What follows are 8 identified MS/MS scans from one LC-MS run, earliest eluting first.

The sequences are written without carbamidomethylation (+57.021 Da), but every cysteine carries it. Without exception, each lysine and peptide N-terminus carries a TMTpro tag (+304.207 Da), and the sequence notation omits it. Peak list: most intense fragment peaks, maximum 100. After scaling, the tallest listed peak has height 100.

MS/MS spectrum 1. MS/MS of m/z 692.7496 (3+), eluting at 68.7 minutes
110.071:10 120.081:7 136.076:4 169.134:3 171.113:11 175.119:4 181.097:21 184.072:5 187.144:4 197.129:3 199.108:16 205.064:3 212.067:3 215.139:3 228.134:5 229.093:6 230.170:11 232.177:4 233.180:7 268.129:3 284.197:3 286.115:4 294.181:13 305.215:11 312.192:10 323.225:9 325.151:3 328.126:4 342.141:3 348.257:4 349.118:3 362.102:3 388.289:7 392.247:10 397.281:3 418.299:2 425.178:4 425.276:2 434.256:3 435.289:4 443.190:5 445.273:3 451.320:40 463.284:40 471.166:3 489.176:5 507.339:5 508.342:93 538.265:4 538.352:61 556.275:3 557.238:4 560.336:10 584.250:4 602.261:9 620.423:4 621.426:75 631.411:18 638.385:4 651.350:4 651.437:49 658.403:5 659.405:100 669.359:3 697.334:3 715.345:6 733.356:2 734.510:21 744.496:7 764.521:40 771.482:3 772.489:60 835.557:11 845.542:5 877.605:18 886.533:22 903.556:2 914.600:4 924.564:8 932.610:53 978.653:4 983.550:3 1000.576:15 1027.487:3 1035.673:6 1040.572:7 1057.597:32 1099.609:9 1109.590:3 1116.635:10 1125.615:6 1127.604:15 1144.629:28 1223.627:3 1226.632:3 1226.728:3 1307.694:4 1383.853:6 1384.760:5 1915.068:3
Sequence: SAPVINNGSPTILGK
Confidence: very strong, 99%
Alternatives: none close
Assignments: y1 = 451.32, y2 = 508.34, y3 = 621.43, y4 = 734.51, y5 = 835.56, y6 = 932.61, b1 = 392.25, b2 = 463.28, b3 = 560.34, b4 = 659.41, b5 = 772.49, b6 = 886.53, b7 = 1000.58, b8 = 1057.60, b9 = 1144.63, y6-H2O = 914.60, b2-H2O = 445.27, b7-NH3 = 983.55, b8-NH3 = 1040.57, b9-NH3 = 1127.60, a2 = 435.29, a4 = 631.41, a5 = 744.50, a9 = 1116.64, internal PV-CO = 169.13, internal LG = 171.11, internal PT-H2O = 181.10, internal TI-CO = 187.14, internal PV = 197.13, internal PT = 199.11, internal TI = 215.14, internal IN = 228.13, internal NN = 229.09, internal ILG = 284.20, internal NNG = 286.12, internal PTI-H2O = 294.18, internal PTI = 312.19, internal PTIL = 425.28, intact tag = 305.22

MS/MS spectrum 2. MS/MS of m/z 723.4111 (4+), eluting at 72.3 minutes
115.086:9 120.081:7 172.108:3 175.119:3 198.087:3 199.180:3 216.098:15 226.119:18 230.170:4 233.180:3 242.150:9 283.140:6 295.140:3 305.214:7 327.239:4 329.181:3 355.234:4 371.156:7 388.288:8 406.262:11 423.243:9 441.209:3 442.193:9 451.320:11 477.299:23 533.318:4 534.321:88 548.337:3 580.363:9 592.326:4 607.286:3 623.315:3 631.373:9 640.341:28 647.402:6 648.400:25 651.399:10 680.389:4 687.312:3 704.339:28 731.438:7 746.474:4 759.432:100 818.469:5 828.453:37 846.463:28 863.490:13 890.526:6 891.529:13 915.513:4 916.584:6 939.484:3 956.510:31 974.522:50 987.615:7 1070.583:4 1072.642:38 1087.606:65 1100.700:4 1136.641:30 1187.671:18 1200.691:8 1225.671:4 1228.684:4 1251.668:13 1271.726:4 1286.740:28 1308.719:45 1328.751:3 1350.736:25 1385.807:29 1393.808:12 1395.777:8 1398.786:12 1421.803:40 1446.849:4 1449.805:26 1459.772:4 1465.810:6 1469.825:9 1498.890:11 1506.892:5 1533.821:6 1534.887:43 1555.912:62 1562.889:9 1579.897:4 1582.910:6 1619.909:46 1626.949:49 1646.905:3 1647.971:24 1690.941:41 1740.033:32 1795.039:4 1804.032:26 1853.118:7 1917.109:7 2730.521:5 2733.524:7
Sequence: TAGPQSQLLAGIVVDKPPSTM[+15.9949]R
Confidence: very strong, 99%
Alternatives: none close
Assignments: y1 = 175.12, y5 = 607.29, y6 = 704.34, y7 = 1136.64, y8 = 1251.67, y9 = 1350.74, y10 = 1449.81, y11 = 1562.89, y12 = 1619.91, y13 = 1690.94, y14 = 1804.03, y15 = 1917.11, b1 = 406.26, b2 = 477.30, b3 = 534.32, b4 = 631.37, b5 = 759.43, b6 = 846.46, b7 = 974.52, b8 = 1087.61, b9 = 1200.69, b10 = 1271.73, b11 = 1328.75, y5-H2O 2+ = 295.14, y6-CH4SO = 640.34, y6-NH3 = 687.31, y7-CH4SO = 1072.64, y8-CH4SO = 1187.67, y9-CH4SO = 1286.74, y10-CH4SO = 1385.81, y11-CH4SO = 1498.89, y12-CH4SO = 1555.91, y13-CH4SO = 1626.95, y14-CH4SO = 1740.03, y15-CH4SO = 1853.12, b6-H2O = 828.45, b7-H2O = 956.51, b8-NH3 = 1070.58, a5 = 731.44, a6 = 818.47, internal QS-H2O = 198.09, internal QS = 216.10, internal PQ = 226.12, internal QL = 242.15, internal GPQ = 283.14, internal SQL = 329.18, internal QLL = 355.23, internal PQSQ = 441.21, internal DK = 548.34, internal VDK = 647.40, internal VVDK = 746.47, intact tag = 305.21

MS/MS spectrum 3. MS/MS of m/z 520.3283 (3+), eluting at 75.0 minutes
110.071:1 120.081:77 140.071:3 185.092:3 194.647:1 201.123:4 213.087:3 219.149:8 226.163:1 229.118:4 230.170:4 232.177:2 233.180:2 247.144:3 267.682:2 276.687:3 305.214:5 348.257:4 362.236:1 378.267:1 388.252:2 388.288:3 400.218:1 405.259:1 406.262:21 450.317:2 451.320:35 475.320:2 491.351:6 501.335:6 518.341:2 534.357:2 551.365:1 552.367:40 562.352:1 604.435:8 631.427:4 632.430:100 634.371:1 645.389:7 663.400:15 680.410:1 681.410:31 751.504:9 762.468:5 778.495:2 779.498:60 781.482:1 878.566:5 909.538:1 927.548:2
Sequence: TIIFVETK
Confidence: very strong, 99%
Alternatives: none close
Assignments: y1 = 451.32, y1 2+ = 226.16, y2 = 552.37, y2 2+ = 276.69, y3 = 681.41, y5 = 927.55, b1 = 406.26, b3 = 632.43, b4 = 779.50, b5 = 878.57, y2-H2O = 534.36, y2-H2O 2+ = 267.68, y3-H2O = 663.40, y4-H2O = 762.47, y5-H2O = 909.54, b2-H2O = 501.34, a1 = 378.27, a2 = 491.35, a3 = 604.44, a4 = 751.50, internal VE-CO = 201.12, internal FV-CO = 219.15, internal VE = 229.12, internal FV = 247.14, immonium F = 120.08, intact tag = 305.21

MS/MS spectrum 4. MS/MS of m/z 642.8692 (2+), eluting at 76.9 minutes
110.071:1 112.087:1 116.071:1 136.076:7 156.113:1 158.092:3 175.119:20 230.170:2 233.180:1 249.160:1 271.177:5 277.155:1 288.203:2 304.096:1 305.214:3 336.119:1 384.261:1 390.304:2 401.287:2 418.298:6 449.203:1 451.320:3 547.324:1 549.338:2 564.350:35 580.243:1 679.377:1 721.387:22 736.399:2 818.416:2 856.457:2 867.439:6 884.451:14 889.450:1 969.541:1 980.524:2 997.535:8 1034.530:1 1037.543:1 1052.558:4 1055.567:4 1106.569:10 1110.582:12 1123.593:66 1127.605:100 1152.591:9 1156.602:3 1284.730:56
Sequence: LMGDYLLR
Confidence: very strong, 99%
Alternatives: none close
Assignments: y1 = 175.12, y2 = 288.20, y3 = 401.29, y4 = 564.35, y5 = 679.38, y6 = 736.40, y7 = 867.44, b1 = 418.30, b2 = 549.34, b4 = 721.39, b5 = 884.45, b6 = 997.54, y1-NH3 = 158.09, y2-NH3 = 271.18, y3-NH3 = 384.26, y4-NH3 = 547.32, a1 = 390.30, a5 = 856.46, a6 = 969.54, prec = 1284.73, internal MGD = 304.10, internal GDY = 336.12, internal GDYL = 449.20, immonium R-NH3 = 112.09, immonium Y = 136.08, intact tag = 305.21

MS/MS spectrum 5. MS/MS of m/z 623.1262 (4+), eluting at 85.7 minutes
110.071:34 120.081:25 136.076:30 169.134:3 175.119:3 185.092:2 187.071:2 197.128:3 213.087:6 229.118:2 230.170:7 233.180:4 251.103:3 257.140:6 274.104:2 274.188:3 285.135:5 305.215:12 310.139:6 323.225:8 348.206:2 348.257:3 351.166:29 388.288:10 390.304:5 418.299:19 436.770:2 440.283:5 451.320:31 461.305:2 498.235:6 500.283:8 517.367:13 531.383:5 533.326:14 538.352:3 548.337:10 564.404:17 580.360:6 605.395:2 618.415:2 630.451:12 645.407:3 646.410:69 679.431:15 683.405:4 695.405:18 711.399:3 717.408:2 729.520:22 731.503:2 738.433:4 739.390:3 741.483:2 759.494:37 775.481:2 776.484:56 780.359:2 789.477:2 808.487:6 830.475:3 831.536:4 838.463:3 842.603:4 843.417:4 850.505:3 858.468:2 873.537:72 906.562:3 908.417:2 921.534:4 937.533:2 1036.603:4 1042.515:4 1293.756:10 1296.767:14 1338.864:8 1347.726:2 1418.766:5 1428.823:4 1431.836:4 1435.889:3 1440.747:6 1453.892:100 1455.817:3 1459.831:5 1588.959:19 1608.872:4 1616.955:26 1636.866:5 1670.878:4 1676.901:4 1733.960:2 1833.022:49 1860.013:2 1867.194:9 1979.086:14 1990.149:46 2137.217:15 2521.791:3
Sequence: IVEIFKDYPPDIK
Confidence: very strong, 99%
Alternatives: none close
Assignments: y1 = 451.32, y2 = 564.40, y3 = 679.43, y4 = 776.48, y5 = 873.54, y6 = 1036.60, b1 = 418.30, b2 = 517.37, b3 = 646.41, b4 = 759.49, b5 = 906.56, b6 = 1338.86, b7 = 1453.89, b8 = 1616.96, b4-H2O = 741.48, b7-H2O = 1435.89, a1 = 390.30, a3 = 618.42, a4 = 731.50, a8 = 1588.96, internal PD-CO = 185.09, internal PD = 213.09, internal VE = 229.12, internal PPD = 310.14, internal KD = 548.34, internal FKD = 695.41, internal KDY = 711.40, internal IFKD = 808.49, internal FKDY = 858.47, immonium F = 120.08, immonium Y = 136.08, intact tag = 305.22

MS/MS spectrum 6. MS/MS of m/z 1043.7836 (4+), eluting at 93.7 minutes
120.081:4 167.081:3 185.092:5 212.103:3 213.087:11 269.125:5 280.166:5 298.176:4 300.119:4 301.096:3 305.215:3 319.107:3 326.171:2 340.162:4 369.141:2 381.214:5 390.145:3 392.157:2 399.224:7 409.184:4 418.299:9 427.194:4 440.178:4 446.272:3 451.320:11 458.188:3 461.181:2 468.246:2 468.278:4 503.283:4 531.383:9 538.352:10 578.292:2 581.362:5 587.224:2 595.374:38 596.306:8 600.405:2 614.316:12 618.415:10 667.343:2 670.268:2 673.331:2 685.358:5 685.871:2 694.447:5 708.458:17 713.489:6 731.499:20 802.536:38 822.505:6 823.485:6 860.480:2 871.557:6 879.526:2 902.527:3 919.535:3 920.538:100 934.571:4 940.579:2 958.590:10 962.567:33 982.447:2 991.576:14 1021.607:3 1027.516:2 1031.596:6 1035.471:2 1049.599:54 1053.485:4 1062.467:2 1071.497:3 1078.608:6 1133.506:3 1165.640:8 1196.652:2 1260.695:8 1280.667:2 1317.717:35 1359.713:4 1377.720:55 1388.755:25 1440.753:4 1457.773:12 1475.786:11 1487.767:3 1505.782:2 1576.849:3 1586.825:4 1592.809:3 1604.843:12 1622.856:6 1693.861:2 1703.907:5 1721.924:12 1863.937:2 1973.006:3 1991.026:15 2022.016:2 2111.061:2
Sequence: ILSLACSPNGASFVCSAAAPSLTSQPDSSAPDIGSK
Confidence: very strong, 99%
Alternatives: none close
Assignments: y1 = 451.32, y2 = 538.35, y3 = 595.37, y4 = 708.46, y5 = 823.49, y6 = 920.54, y7 = 991.58, y8 = 1078.61, y9 = 1165.64, y10 = 1280.67, y11 = 1377.72, y12 = 1505.78, y13 = 1592.81, y14 = 1693.86, y17 = 1991.03, b1 = 418.30, b2 = 531.38, b3 = 618.42, b4 = 731.50, b5 = 802.54, b6 = 962.57, b7 = 1049.60, b9 = 1260.70, b10 = 1317.72, b11 = 1388.76, b12 = 1475.79, b13 = 1622.86, b14 = 1721.92, b18 = 2111.06, y6-H2O = 902.53, y11-H2O = 1359.71, y12-H2O = 1487.77, y17-H2O = 1973.01, b3-H2O = 600.41, b4-H2O = 713.49, b7-H2O = 1031.60, b12-H2O = 1457.77, b13-H2O = 1604.84, b14-H2O = 1703.91, b15-H2O = 1863.94, b17-H2O = 2022.02, a6 = 934.57, a7 = 1021.61, internal SP-H2O = 167.08, internal SP = 185.09, internal PN = 212.10, internal PD = 213.09, internal PNG = 269.13, internal PSL-H2O = 280.17, internal PSL = 298.18, internal PDS = 300.12, internal ACS-H2O = 301.10, internal ACS = 319.11, internal PDI = 326.17, internal PNGA = 340.16, internal CSAA = 390.15, internal PSLT = 399.22, internal PNGAS = 427.19, internal PDSSA = 458.19, internal PSLTSQ = 614.32, immonium F = 120.08, intact tag = 305.22

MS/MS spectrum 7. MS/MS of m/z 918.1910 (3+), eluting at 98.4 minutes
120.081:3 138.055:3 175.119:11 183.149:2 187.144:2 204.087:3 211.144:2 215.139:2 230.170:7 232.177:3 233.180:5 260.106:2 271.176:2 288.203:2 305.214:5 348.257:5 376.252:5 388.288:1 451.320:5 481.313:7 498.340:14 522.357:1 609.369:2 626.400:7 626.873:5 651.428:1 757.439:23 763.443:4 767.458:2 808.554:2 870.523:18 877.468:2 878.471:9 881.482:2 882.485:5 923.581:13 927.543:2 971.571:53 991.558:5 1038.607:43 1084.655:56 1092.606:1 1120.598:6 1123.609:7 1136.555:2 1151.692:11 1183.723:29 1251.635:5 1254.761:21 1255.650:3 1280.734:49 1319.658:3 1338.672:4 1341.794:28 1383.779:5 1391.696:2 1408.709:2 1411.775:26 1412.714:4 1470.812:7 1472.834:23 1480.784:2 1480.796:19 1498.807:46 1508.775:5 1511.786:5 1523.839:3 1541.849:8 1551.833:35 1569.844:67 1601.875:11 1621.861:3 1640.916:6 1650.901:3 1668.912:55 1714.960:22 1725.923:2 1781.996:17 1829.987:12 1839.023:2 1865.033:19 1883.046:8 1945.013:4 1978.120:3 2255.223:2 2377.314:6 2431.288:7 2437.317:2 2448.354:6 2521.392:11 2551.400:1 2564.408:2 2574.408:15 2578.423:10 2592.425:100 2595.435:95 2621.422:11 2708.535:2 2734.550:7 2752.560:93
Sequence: AKDDLEMSAVITIMQPILR
Confidence: very strong, 99%
Alternatives: none close
Assignments: y1 = 175.12, y2 = 288.20, y4 = 498.34, y5 = 626.40, y6 = 757.44, y7 = 870.52, y8 = 971.57, y9 = 1084.66, y10 = 1183.72, y11 = 1254.76, y12 = 1341.79, y13 = 1472.83, y14 = 1601.88, y15 = 1714.96, y16 = 1829.99, y17 = 1945.01, y18 = 2377.31, b1 = 376.25, b2 = 808.55, b3 = 923.58, b4 = 1038.61, b5 = 1151.69, b6 = 1280.73, b7 = 1411.78, b8 = 1498.81, b9 = 1569.84, b10 = 1668.91, b11 = 1782.00, b12 = 1883.05, b15 = 2255.22, y2-NH3 = 271.18, y4-NH3 = 481.31, y5-NH3 = 609.37, b8-H2O = 1480.80, b9-H2O = 1551.83, b10-H2O = 1650.90, b12-H2O = 1865.03, b13-H2O = 1978.12, b17-NH3 = 2448.35, a1 = 348.26, a7 = 1383.78, a8 = 1470.81, a9 = 1541.85, a10 = 1640.92, prec = 2752.56, internal PI-CO = 183.15, internal IT-CO = 187.14, internal PI = 211.14, internal IT = 215.14, internal MQ = 260.11, intact tag = 305.21

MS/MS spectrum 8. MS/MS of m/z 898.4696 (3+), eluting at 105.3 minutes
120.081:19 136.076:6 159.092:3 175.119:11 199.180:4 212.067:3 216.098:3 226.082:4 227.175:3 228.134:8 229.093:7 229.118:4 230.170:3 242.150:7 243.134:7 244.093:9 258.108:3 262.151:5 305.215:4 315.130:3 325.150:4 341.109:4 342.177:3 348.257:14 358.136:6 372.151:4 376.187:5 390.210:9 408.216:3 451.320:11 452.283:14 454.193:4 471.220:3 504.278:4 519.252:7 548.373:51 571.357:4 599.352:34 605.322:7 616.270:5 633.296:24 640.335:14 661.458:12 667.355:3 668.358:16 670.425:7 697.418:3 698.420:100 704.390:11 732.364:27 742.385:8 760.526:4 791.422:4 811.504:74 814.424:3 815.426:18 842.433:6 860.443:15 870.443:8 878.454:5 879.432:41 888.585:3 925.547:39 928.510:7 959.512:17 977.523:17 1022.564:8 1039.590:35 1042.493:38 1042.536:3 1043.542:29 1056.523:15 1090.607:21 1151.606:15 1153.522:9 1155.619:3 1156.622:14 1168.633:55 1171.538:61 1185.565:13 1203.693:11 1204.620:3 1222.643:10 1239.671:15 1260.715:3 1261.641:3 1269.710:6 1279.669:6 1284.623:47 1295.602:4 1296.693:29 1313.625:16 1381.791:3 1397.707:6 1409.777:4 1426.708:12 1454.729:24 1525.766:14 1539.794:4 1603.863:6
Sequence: FFVLNNEAGLLEYFVNEQSR
Confidence: very strong, 99%
Alternatives: none close
Assignments: y1 = 175.12, y2 = 262.15, y3 = 390.21, y4 = 519.25, y5 = 633.30, y6 = 732.36, y7 = 879.43, y8 = 1042.49, y9 = 1171.54, y10 = 1284.62, y11 = 1397.71, y12 = 1454.73, y13 = 1525.77, b1 = 452.28, b2 = 599.35, b3 = 698.42, b4 = 811.50, b5 = 925.55, b6 = 1039.59, b7 = 1168.63, b8 = 1239.67, b9 = 1296.69, b10 = 1409.78, y5-NH3 = 616.27, y9-H2O = 1153.52, b6-NH3 = 1022.56, b7-NH3 = 1151.61, b8-NH3 = 1222.64, b9-NH3 = 1279.67, a2 = 571.36, a3 = 670.43, internal LL-CO = 199.18, internal QS = 216.10, internal NE-H2O = 226.08, internal LL = 227.18, internal LN = 228.13, internal NN = 229.09, internal AGL = 242.15, internal LE = 243.13, internal NE = 244.09, internal EQ = 258.11, internal NEA = 315.13, internal LNN = 342.18, internal NNE = 358.14, internal NEQ = 372.15, internal LNNE = 471.22, immonium F = 120.08, immonium Y = 136.08, intact tag = 305.22

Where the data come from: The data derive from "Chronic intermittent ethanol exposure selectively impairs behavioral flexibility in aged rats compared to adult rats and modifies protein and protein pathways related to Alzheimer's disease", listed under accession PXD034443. Derived from Rattus norvegicus. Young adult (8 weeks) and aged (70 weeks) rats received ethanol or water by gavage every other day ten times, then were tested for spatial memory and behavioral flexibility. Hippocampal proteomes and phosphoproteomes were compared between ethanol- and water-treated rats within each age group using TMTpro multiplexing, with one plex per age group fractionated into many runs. Sample details: material: hippocampus; time: aged (70 weeks old at start); tmt mix: ethanol gavage and water gavage rats; fraction: 13. The protein sample was treated with trypsin for digestion. Spectra were acquired on Q Exactive HF.